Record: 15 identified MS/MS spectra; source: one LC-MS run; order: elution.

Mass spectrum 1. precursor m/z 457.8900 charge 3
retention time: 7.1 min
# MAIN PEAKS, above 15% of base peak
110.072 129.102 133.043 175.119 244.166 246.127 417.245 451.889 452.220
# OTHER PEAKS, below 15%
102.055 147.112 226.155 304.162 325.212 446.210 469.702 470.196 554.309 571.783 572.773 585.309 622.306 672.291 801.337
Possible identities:
1. QTSRSEEHIER | 99%
Protein's organism: Nasonia vitripennis
Peaks accounted for: imm. E 102.06; imm. H 110.07; y1+ 175.12; y2+ 304.16; y3+ 417.25; p-H2O+++ 451.89; p-NH3+++ 452.22; b8-NH3++ 469.70; y4+ 554.31; y9++ 571.78; y10++ 622.31; b6-NH3+ 672.29; b7-NH3+ 801.34

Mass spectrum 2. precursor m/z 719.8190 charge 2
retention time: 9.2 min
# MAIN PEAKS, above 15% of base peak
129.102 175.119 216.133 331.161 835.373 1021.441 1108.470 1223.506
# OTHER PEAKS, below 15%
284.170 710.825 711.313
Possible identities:
1. SKDSGEEESEVSR | 90%
Protein's organism: Nasonia vitripennis
Peaks accounted for: y1+ 175.12; b2+ 216.13; b3+ 331.16; p-NH3++ 711.31; y7+ 835.37; y9+ 1021.44; y10+ 1108.47; y11+ 1223.51

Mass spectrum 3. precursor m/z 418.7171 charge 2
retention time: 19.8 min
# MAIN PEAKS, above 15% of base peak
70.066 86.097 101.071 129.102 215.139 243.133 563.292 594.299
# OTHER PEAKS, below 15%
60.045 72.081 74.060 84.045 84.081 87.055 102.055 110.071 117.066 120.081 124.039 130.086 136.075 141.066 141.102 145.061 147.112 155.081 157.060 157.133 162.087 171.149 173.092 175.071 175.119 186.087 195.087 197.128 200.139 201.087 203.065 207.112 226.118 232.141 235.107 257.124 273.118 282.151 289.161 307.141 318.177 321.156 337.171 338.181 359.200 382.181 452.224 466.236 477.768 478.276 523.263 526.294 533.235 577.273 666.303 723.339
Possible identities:
1. LEAANYR | 99%
Peaks accounted for: imm. E-H2O 84.05; imm. L/I 86.10; imm. N 87.06; imm. E 102.06; imm. Y 136.08; internal EA-CO 173.09; y1+ 175.12; internal AN 186.09; internal EA 201.09; a2+ 215.14; b2+ 243.13; internal AAN 257.12; y2-NH3+ 321.16; y2+ 338.18; y3+ 452.22; y4+ 523.26; y5-NH3+ 577.27; y5+ 594.30; y6+ 723.34

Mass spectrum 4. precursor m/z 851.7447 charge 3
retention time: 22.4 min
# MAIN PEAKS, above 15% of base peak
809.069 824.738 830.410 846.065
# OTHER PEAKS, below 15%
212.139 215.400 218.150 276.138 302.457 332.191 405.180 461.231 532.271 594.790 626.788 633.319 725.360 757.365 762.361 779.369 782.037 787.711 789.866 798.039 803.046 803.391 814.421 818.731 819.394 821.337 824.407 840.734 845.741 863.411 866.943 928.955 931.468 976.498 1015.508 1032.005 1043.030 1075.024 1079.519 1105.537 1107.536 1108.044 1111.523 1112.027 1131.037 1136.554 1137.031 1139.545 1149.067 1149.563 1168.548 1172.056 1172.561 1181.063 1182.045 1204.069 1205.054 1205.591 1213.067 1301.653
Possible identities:
1. KM(+15.99)ESAEEM(+15.99)RKPVELTETAENAK | 99%
Protein's organism: Nasonia vitripennis
Peaks accounted for: b2-CH4SO+ 212.14; y2+ 218.15; b2+ 276.14; y3+ 332.19; b3+ 405.18; y4+ 461.23; y5+ 532.27; b10++ 626.79; y6+ 633.32; y7+ 762.36; b7+ 821.34; p-CH4SO+++ 830.41; p-H2O+++ 845.74; p-NH3+++ 846.07; y8+ 863.41; y15++ 866.94; y16++ 931.47; y9+ 976.50; y19-CH4SO++ 1043.03; y19++ 1075.02; y10+ 1105.54; b19++ 1111.52; b19++ iso1 1112.03; y20-NH3++ 1131.04; y20++ 1139.55; b20++ 1168.55; y21-CH4SO++ 1181.06; b21++ 1204.07; y21++ 1213.07; y12+ 1301.65

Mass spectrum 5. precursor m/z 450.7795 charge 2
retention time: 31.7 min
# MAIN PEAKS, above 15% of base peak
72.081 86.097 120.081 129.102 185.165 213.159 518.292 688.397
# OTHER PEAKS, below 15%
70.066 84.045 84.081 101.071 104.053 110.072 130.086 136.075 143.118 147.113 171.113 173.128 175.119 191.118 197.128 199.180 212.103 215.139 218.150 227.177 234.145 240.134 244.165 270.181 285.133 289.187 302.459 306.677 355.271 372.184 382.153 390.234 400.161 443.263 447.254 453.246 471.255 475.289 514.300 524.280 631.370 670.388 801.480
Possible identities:
1. VIGIAGTAAK | 99%
Protein's organism: Nasonia vitripennis
Peaks accounted for: imm. V 72.08; imm. K-NH3 84.08; imm. L/I 86.10; y1-H2O+ 129.10; y1-NH3+ 130.09; internal IG-CO 143.12; y1+ 147.11; internal IG 171.11; a2+ 185.17; b2+ 213.16; y2+ 218.15; b3+ 270.18; y3+ 289.19; y4+ 390.23; y5+ 447.25; y6+ 518.29; y7+ 631.37; y8-H2O+ 670.39; y8+ 688.40; y9+ 801.48

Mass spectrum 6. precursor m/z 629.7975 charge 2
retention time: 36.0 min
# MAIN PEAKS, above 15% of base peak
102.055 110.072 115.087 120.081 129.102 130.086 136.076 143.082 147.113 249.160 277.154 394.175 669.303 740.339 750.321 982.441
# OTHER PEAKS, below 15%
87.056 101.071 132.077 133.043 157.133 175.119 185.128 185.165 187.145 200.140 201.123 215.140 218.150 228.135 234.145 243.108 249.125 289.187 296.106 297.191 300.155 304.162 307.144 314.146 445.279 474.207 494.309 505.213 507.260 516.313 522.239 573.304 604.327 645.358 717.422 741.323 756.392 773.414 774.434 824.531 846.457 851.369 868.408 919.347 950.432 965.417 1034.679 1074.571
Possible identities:
1. YLNQAFQC(+57.02)SK | 99%
Protein's organism: Nasonia vitripennis
Peaks accounted for: imm. N 87.06; imm. Q 101.07; imm. F 120.08; y1-H2O+ 129.10; y1-NH3+ 130.09; imm. C(cam) 133.04; imm. Y 136.08; y1+ 147.11; internal LN-CO 200.14; internal LN 228.14; y2+ 234.15; internal NQ 243.11; a2+ 249.16; b2+ 277.15; internal NQA 314.15; y3+ 394.18; y4-NH3+ 505.21; y4+ 522.24; y5+ 669.30; y6+ 740.34; y7-NH3+ 851.37; y8-NH3+ 965.42; y8+ 982.44
Further peaks fit a co-eluting peptide: IADLELAEKEK (2+), giving b2+ 185.13; b3+ 300.16; y5+ 604.33; y7+ 846.46; y9+ 1074.57

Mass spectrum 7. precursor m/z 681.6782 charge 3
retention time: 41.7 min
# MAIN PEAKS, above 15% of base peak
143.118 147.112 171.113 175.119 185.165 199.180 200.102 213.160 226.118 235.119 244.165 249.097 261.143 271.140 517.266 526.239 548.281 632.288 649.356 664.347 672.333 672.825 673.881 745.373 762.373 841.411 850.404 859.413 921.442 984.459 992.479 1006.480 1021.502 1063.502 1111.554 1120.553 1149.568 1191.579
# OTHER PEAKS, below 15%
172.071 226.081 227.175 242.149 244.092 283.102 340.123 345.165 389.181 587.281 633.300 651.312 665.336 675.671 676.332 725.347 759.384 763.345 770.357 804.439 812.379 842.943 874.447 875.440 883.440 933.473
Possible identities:
1. HPQYPFASQLKNENKIE | 90%
Protein's organism: Nasonia vitripennis
Peaks accounted for: b2+ 235.12; y2+ 261.14; b3-H2O+ 345.17; b4+ 526.24; p-H2O+++ 675.67; b13-NH3++ 762.37; b6+ 770.36; b7+ 841.41; y7+ 874.45; b15-NH3++ 883.44
Further peaks fit a co-eluting peptide: GNQGFNLDSADPK (2+), giving y1+ 147.11; b2+ 172.07; y2+ 244.17; y6+ 632.29; y7+ 745.37; y8+ 859.41; y9+ 1006.48; y10+ 1063.50

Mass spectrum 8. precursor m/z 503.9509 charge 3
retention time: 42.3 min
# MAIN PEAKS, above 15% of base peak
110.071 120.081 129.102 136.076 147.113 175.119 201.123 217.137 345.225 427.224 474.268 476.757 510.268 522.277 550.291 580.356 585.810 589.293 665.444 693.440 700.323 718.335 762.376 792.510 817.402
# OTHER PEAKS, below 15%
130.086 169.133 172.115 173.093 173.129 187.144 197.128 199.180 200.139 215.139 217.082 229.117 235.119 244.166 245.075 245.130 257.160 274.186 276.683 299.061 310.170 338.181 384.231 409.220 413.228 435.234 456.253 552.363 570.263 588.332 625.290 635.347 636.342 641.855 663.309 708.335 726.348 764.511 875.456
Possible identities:
1. NIRPVIVEDEAVR | 99%
Protein's organism: Nasonia vitripennis
Peaks accounted for: internal PV-CO 169.13; y1+ 175.12; internal PV 197.13; a2+ 200.14; internal VE-CO 201.12; internal ED-CO 217.08; internal VE 229.12; internal ED 245.08; y2-NH3+ 257.16; y2+ 274.19; y3+ 345.23; b3+ 384.23; y4-H2O+ 456.25; y4+ 474.27; a5+ 552.36; b5+ 580.36; y5+ 589.29; y11++ 641.86; a6+ 665.44; b6+ 693.44; y6-H2O+ 700.32; y6+ 718.34; a7+ 764.51; b7+ 792.51; y7+ 817.40

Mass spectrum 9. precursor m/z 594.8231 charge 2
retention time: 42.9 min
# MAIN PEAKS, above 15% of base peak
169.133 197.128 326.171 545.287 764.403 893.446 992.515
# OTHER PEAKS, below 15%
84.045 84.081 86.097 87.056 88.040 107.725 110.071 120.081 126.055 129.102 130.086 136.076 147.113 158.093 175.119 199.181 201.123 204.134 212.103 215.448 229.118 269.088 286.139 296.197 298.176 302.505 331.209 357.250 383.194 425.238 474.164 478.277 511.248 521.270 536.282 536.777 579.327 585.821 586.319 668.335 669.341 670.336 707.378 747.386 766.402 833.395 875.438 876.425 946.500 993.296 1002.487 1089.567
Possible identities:
1. VPVEGQTFGVR | 99%
Peaks accounted for: imm. E-H2O 84.05; imm. F 120.08; y1-NH3+ 158.09; a2+ 169.13; y1+ 175.12; b2+ 197.13; internal VE-CO 201.12; internal VE 229.12; internal VEG 286.14; b3+ 296.20; internal PVE 326.17; y3+ 331.21; internal PVEG 383.19; b4+ 425.24; y4+ 478.28; internal PVEGQ 511.25; y10-H2O++ 536.28; y10-NH3++ 536.78; y10++ 545.29; y5+ 579.33; p-H2O++ 585.82; p-H2O++ iso1 586.32; y6+ 707.38; y7+ 764.40; y8-H2O+ 875.44; y8-NH3+ 876.43; y8+ 893.45; y9+ 992.52; y10+ 1089.57

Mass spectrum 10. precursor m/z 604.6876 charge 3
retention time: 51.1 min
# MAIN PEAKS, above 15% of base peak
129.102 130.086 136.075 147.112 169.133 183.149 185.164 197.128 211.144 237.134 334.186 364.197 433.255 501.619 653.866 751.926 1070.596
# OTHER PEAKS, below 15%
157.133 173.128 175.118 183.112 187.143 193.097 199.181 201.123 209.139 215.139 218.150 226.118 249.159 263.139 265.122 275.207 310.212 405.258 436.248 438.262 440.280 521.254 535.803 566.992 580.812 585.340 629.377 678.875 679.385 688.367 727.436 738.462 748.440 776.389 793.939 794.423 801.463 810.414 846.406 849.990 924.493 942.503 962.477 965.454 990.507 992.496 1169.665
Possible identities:
1. IPVPVHVPVDRPYPVK | 90%
Protein's organism: Nasonia vitripennis
Peaks accounted for: y1-H2O+ 129.10; y1-NH3+ 130.09; imm. Y 136.08; y1+ 147.11; a2+ 183.15; b2+ 211.14; b3+ 310.21; internal PVH 334.19; internal VPVH 433.26; y13+++ 501.62; y9++ 535.80; y15+++ 566.99; y10++ 585.34; internal PVPVHV 629.38; y11++ 653.87; y13++ 751.93; y14++ 801.46; y15++ 849.99; y9+ 1070.60; y10+ 1169.67

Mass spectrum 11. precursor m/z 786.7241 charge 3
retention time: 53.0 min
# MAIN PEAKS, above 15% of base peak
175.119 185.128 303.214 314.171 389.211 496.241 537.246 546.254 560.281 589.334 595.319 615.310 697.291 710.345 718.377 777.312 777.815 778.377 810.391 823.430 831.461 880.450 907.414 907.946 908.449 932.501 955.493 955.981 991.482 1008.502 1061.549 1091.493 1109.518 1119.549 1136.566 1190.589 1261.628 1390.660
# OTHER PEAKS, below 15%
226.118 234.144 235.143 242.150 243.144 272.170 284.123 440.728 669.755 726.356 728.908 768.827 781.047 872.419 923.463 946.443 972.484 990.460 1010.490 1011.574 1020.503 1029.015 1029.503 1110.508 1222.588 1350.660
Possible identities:
1. DSVNKAYETTLQQGLDYEKR | 99%
Protein's organism: Nasonia vitripennis
Peaks accounted for: y1+ 175.12; internal LQ 242.15; internal NK 243.14; b3-H2O+ 284.12; y2+ 303.21; y7++ 440.73; y8-NH3++ 496.24; b10-H2O++ 546.25; y9-NH3++ 560.28; y4+ 595.32; b6+ 615.31; y5+ 710.35; b7+ 778.38; p-NH3+++ 781.05; y6+ 823.43; y14++ 872.42; y7+ 880.45; b8+ 907.41; y15++ 907.95; y15++ iso1 908.45; b9-H2O+ 990.46; y8-NH3+ 991.48; y8+ 1008.50; y17-NH3++ 1020.50; y17++ 1029.02; b10-H2O+ 1091.49; b10+ 1109.52; y9-NH3+ 1119.55; y9+ 1136.57; b11+ 1222.59; b12+ 1350.66

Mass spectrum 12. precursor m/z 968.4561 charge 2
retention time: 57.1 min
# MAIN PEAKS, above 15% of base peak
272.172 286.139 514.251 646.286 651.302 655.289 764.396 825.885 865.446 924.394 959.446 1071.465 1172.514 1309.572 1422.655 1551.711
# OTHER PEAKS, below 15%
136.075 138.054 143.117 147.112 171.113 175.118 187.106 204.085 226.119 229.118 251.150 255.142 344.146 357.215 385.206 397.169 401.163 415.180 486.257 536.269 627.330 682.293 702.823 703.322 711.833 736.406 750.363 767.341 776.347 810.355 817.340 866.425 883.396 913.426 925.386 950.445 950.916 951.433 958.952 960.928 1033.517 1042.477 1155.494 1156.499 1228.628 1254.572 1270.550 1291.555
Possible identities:
1. GIDVEIHTFNQSC(+57.02)YPR | 99%
Protein's organism: Nasonia vitripennis
Peaks accounted for: imm. Y 136.08; a2+ 143.12; b2+ 171.11; y1+ 175.12; internal ID 229.12; internal IH 251.15; y2-NH3+ 255.14; y2+ 272.17; b3+ 286.14; internal DVE 344.15; a4+ 357.22; b4+ 385.21; a5+ 486.26; b5+ 514.25; b6+ 627.33; y10-H2O++ 646.29; y10++ 655.29; y5+ 682.29; y11-H2O++ 702.82; y11-NH3++ 703.32; y11++ 711.83; b7+ 764.40; y12-H2O++ 767.34; y12++ 776.35; y6+ 810.36; y13++ 825.89; b8+ 865.45; y14++ 883.40; y7+ 924.39; p-H2O++ 959.45; y8+ 1071.47; y9-NH3+ 1155.49; y9-NH3+ iso1 1156.50; y9+ 1172.51; y10-H2O+ 1291.56; y10+ 1309.57; y11+ 1422.66; y12+ 1551.71

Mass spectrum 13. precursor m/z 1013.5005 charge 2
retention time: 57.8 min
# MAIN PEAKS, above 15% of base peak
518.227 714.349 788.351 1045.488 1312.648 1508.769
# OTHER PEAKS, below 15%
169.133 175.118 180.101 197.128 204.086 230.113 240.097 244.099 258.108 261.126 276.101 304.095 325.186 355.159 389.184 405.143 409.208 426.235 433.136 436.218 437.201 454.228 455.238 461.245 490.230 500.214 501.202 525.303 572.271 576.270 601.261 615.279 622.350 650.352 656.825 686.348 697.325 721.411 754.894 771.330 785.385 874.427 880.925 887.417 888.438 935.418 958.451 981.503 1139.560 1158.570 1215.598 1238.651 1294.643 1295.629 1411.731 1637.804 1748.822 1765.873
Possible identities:
1. LM(+15.99)QEPVPGISAVPDDTNAR | 99%
Protein's organism: Nasonia vitripennis
Peaks accounted for: y1+ 175.12; b2-CH4SO+ 197.13; internal QE-CO 230.11; internal QE-H2O 240.10; internal QE 258.11; b2+ 261.13; internal M(+15.99)Q 276.10; b3-CH4SO+ 325.19; internal QEP 355.16; b3+ 389.18; internal M(+15.99)QE 405.14; internal PGISA 426.24; b4-CH4SO+ 454.23; y4+ 461.25; a4+ 490.23; b4-H2O+ 500.21; b4-NH3+ 501.20; b4+ 518.23; internal PGISAV 525.30; y5+ 576.27; b5+ 615.28; b6-CH4SO+ 650.35; y13++ 656.83; a6+ 686.35; b6-NH3+ 697.33; b6+ 714.35; y15++ 754.89; y7-NH3+ 771.33; y7+ 788.35; y17-H2O++ 874.43; y8+ 887.42; y9+ 958.45; b9+ 981.50; y10+ 1045.49; b11+ 1139.56; y11+ 1158.57; y12+ 1215.60; b12+ 1238.65; y13-H2O+ 1294.64; y13-NH3+ 1295.63; y13+ 1312.65; y14+ 1411.73; y15+ 1508.77; y16+ 1637.80; y17-NH3+ 1748.82; y17+ 1765.87

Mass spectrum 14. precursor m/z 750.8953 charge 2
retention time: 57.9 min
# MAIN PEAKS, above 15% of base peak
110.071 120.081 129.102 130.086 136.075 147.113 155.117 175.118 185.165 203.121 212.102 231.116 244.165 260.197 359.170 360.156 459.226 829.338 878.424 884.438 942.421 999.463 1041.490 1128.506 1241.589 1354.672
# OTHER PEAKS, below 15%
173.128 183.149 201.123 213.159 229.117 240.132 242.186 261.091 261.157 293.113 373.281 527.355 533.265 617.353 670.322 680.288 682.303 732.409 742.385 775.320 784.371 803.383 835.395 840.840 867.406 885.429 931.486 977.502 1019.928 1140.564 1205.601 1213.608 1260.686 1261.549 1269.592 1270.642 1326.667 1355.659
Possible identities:
1. RQWNLADDELLK | 90%
Protein's organism: Nasonia vitripennis
Peaks accounted for: y1-H2O+ 129.10; y1-NH3+ 130.09; y1+ 147.11; y2-H2O+ 242.19; y2+ 260.20; y3+ 373.28; y5+ 617.35; p-NH3++ 742.39; b7-NH3+ 867.41; b7+ 884.44; b8+ 999.46; b9+ 1128.51; b10+ 1241.59; y11-H2O+ 1326.67; b11+ 1354.67
Further peaks fit a co-eluting peptide: VMEVVIM(+15.99)YDQEK (2+), giving b2+ 231.12; b3+ 360.16; b4+ 459.23; y5+ 682.30; y6+ 829.34; y7+ 942.42; y8+ 1041.49; y9+ 1140.56

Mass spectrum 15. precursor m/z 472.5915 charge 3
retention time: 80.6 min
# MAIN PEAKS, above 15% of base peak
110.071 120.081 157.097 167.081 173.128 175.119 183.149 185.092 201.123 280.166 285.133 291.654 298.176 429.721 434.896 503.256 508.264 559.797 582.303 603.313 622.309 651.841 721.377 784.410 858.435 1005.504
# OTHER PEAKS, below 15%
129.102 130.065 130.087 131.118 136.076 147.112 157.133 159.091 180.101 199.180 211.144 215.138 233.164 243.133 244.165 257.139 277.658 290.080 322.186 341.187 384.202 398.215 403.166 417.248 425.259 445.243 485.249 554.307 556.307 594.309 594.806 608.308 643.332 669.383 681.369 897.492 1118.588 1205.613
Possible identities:
1. LPSIFHVNWFR | 99%
Protein's organism: Nasonia vitripennis
Peaks accounted for: imm. H 110.07; imm. F 120.08; internal PS-CO 157.10; imm. W 159.09; internal PS-H2O 167.08; internal SI-CO 173.13; y1+ 175.12; a2+ 183.15; internal PS 185.09; internal SI 201.12; b2+ 211.14; internal FH-CO 257.14; b3-H2O+ 280.17; internal FH 285.13; b3+ 298.18; y2+ 322.19; internal FHV 384.20; internal IFH 398.22; y6++ 429.72; y10+++ 434.90; internal PSIF 445.24; internal SIFH 485.25; y7++ 503.26; y3+ 508.26; y8++ 559.80; internal PSIFH 582.30; y9-H2O++ 594.31; y9-NH3++ 594.81; y9++ 603.31; y4+ 622.31; y10-NH3++ 643.33; y10++ 651.84; internal PSIFHV 681.37; y5+ 721.38; y6+ 858.44; y7+ 1005.50; y8+ 1118.59; y9+ 1205.61
Further peaks fit a co-eluting peptide: IC(+57.02)ELLDLMHIR (3+), giving b3+ 403.17; y3+ 425.26; y5+ 669.38; y6+ 784.41; y7+ 897.49

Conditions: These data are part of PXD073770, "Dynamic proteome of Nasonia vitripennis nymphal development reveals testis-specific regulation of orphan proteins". Taxon: Nasonia vitripennis. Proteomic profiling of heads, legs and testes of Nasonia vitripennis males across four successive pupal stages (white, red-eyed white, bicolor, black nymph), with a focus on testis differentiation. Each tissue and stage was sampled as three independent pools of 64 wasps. The digest was prepared with trypsin. What were the spectra measured on? Q Exactive HF.